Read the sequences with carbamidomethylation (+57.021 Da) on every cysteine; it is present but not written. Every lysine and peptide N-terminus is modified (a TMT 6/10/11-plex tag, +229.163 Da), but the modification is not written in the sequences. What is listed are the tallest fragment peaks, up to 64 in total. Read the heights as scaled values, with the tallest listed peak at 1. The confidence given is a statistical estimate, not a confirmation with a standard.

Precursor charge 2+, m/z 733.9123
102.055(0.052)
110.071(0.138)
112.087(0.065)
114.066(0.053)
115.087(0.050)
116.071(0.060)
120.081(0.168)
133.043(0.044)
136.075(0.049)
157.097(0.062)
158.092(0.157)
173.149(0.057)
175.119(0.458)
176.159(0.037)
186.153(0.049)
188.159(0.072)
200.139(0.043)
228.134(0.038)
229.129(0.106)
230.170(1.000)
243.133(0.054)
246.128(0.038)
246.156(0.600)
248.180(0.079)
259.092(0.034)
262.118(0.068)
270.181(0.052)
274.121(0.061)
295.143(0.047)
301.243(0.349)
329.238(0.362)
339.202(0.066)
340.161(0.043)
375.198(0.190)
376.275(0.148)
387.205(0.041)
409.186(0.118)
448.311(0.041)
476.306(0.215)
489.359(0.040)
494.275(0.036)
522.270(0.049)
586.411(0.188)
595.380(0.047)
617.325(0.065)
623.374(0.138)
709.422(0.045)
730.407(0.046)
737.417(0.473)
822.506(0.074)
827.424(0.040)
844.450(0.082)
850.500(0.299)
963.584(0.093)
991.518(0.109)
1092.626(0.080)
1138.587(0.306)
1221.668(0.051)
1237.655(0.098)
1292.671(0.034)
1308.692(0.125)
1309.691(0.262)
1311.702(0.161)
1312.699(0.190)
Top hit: VFFNILEEAR
Match probability: 0.99
PTMs: only the fixed ones
Chemical formula: C66[13C]4H108N15[15N]O18
Mass error: -2.2 ppm
Share of listed intensity explained: 73%
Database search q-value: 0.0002
Organism: Mus musculus
Precursor neutral mass: 1465.810 Da
Stretches of unproven order: none
Peak identities:
imm E 102.055
imm R-NH3 112.087
imm F 120.081
y1-NH3 158.092
y1 175.119
int. NI-CO 200.139
int. NI 228.134
y2-NH3 229.129
tag ion 230.170
int. LE 243.133
y2 246.156
int. EE 259.092
int. FN 262.118
int. FF 295.143
a1 301.243
b1 329.238
y3 375.198
int. FFN 409.186
a2 448.311
b2 476.306
int. FFNI 522.270
a3 595.380
y5 617.325
b3 623.374
a4 709.422
y6 730.407
b4 737.417
a5 822.506
y7-NH3 827.424
y7 844.450
b5 850.500
b6 963.584
y8 991.518
b7 1092.626
y9 1138.587
b8 1221.668

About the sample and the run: The sample under study is from Mus musculus. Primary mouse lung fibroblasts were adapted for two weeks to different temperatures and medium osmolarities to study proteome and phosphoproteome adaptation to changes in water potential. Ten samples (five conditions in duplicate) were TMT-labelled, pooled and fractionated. Cleaved with trypsin. Mass spectrometer Q Exactive, fragmentation HCD.